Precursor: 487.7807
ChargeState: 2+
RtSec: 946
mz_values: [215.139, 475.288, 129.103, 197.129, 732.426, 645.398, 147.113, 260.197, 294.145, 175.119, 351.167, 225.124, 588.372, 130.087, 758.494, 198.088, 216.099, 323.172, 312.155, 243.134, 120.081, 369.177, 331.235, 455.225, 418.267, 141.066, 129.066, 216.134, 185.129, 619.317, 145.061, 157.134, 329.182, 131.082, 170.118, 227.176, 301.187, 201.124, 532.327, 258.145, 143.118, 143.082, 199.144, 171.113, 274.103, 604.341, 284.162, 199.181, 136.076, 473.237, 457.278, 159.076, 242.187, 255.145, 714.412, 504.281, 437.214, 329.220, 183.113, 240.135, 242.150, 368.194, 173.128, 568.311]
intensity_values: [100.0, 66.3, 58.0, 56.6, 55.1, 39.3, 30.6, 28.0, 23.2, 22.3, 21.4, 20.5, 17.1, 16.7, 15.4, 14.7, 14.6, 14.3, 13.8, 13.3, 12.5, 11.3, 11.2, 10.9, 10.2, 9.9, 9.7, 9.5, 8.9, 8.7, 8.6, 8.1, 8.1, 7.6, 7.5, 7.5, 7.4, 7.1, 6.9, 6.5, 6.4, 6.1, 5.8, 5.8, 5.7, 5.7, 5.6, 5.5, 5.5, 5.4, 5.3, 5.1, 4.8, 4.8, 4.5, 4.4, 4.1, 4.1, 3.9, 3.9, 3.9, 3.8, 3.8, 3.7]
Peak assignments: {"129.103": "y1-H2O", "130.087": "y1-NH3", "131.082": "internal SA-CO", "141.066": "internal SA-H2O", "143.118": "internal GL-CO", "145.061": "internal SG", "147.113": "y1", "157.134": "internal AL-CO", "159.076": "internal SA", "171.113": "internal GL", "173.128": "internal LS-CO", "183.113": "internal LS-H2O", "185.129": "internal AL", "198.088": "internal GSA-H2O", "201.124": "internal LS", "215.139": "a2", "216.099": "internal GSA", "225.124": "b2-H2O", "240.135": "internal LSG-H2O", "242.187": "y2-H2O", "243.134": "b2", "258.145": "internal LSG", "260.197": "y2", "312.155": "b3-H2O", "329.182": "internal LGSA", "331.235": "y3", "369.177": "b4-H2O", "418.267": "y4", "457.278": "y5-H2O", "475.288": "y5", "588.372": "y6", "645.398": "y7", "714.412": "y8-H2O", "732.426": "y8"}
Candidate: ELSGLGSALK 0.99
PTMs: none | Formula: C42H75N11O15 | Monoisotopic mass: 973.5444 Da | Bond coverage: 8 of 9 | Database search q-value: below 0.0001 | From protein: Very long-chain specific acyl-CoA dehydrogenase, mitochondrial (ACADVL, P49748) | Location: 483-492 | Precursor neutral mass: 973.547 Da | Stretches of unproven order: E1-L2

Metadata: Taxonomy: Homo sapiens. Sample conditions: strain: Panc-1; material: pancreatic ductal adenocarcinoma cells; treatment: pull-down with bait Flag-PAI-1; extract: anti-Flag immunoprecipitate. Proteins were cut into peptides with trypsin. The peptide ions were fragmented by HCD; the mass spectrometer was Q Exactive Plus.